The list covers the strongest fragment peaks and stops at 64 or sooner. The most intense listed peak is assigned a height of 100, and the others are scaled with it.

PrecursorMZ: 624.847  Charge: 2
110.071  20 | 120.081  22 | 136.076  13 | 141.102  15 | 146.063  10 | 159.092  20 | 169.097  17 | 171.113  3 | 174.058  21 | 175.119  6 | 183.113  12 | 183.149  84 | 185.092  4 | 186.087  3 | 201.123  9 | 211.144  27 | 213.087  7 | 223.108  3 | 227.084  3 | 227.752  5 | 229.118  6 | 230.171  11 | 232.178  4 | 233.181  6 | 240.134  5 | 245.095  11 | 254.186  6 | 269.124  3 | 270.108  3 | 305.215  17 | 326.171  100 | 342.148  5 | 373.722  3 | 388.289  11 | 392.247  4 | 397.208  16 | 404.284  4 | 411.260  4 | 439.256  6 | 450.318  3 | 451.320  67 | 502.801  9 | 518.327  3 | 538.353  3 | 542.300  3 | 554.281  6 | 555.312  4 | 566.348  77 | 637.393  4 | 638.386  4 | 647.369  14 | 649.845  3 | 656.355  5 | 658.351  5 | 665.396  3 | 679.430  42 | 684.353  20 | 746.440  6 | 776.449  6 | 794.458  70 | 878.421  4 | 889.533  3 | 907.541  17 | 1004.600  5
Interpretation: (+42.01)-MAPLDLDK(+304.21) - confident, 99%
Modified residues: acetylation on the N-terminus and a TMTpro tag on K8; Chemical formula: C49[13C]7H94N10[15N]2O17S; Calculated mass: 1247.6756 Da; Bond coverage: 7 of 7; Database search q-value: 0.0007; Protein match: Serine/threonine-protein phosphatase 6 catalytic subunit (PPP6C, O00743); Observed mass: 1247.679 Da; Order not shown by the fragments: none
Fragment ions:
m/z 326.171: PLD internal
m/z 566.348: y2
m/z 794.458: y4
m/z 451.320: y1
m/z 679.430: y3
m/z 174.058: b1
m/z 907.541: y5
m/z 305.215: tag ion
m/z 397.208: APLD internal
m/z 245.095: b2
m/z 146.063: a1
m/z 502.801: y6^2+
m/z 776.449: y4-H2O
m/z 554.281: PLDLD internal
m/z 439.256: PLDL internal
m/z 1004.600: y6
m/z 342.148: b3
m/z 889.533: y5-H2O
m/z 227.084: b2-H2O

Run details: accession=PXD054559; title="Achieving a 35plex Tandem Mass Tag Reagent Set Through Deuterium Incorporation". The biological source of the sample is Homo sapiens. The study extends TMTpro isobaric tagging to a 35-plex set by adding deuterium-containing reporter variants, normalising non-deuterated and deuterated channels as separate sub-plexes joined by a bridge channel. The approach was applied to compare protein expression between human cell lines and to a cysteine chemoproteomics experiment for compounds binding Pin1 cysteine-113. The sample: material: cells. Protein digestion was performed with trypsin. Fragmentation mode: HCD.